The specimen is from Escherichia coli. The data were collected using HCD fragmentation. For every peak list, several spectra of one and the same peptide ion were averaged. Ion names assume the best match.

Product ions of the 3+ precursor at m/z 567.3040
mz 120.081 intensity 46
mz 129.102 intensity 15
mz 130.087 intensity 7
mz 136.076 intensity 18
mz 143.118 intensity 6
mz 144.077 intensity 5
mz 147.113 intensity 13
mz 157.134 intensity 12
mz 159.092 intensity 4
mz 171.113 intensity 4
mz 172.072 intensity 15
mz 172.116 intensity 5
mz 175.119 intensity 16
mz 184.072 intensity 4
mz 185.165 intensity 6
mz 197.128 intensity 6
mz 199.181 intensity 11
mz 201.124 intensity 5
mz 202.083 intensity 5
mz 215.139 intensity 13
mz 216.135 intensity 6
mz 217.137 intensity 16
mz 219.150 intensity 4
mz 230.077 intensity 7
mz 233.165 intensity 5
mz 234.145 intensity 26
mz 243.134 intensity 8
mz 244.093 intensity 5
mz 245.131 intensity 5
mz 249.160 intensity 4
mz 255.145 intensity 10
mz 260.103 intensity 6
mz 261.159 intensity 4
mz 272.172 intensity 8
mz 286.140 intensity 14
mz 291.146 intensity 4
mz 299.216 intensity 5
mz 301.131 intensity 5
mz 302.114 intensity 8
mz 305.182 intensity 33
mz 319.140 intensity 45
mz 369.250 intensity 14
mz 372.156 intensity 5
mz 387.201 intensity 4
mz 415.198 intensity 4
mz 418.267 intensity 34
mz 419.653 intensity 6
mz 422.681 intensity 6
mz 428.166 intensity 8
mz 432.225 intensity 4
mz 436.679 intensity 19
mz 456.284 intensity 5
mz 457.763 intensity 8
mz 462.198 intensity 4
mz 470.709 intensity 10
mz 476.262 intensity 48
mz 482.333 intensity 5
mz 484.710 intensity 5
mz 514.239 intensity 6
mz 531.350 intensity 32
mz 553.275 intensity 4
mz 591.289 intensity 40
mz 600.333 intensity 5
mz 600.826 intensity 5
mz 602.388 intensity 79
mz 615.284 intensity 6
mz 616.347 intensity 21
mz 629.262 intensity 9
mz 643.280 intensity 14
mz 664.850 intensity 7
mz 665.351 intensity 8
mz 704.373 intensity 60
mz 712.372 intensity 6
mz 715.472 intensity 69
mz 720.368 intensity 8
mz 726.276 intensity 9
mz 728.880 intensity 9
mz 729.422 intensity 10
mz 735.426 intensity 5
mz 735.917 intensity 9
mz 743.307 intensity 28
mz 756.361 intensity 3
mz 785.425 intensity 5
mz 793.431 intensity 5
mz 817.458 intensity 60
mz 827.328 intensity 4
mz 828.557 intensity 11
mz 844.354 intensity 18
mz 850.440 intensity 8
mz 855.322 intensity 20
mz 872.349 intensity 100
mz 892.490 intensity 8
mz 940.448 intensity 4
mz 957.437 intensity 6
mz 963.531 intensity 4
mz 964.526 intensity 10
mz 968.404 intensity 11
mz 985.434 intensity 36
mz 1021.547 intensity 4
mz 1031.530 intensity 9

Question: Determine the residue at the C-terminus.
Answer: K, lysine.

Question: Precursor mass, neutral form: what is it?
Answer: 1698.890 Da, calculated as (m/z − 1.00728) × 3.

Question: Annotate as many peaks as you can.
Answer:
147.11,y1
234.15,y2
305.18,y3
418.27,y4
531.35,y5
602.39,y6
715.47,y7
828.56,y8
735.92,y14++
793.43,y15++
230.08,b2
629.26,b6
743.31,b7
372.16,b7++
872.35,b8
436.68,b8++
985.43,b9
129.10,y1-H2O
130.09,y1-NH3
216.14,y2-H2O
201.12,y4-NH3++
726.28,b7-NH3
855.32,b8-NH3
428.17,b8-NH3++
968.40,b9-NH3
484.71,b9-NH3++
202.08,a2
844.35,a8
957.44,a9
215.14,internal EL-CO
243.13,internal EL
244.09,internal NE
369.25,internal AILA

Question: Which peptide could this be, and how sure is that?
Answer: NDGRDANELLAILASK
Reliability: 0.99

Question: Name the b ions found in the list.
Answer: b2, b6, b7, b8 and b9.

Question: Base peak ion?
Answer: It is b8 at m/z 872.349: the first 8 residues (NDGRDANE), charge 1+.

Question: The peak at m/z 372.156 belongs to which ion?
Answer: m/z 372.156 is b7++: the first 7 residues (NDGRDAN), charge 2+.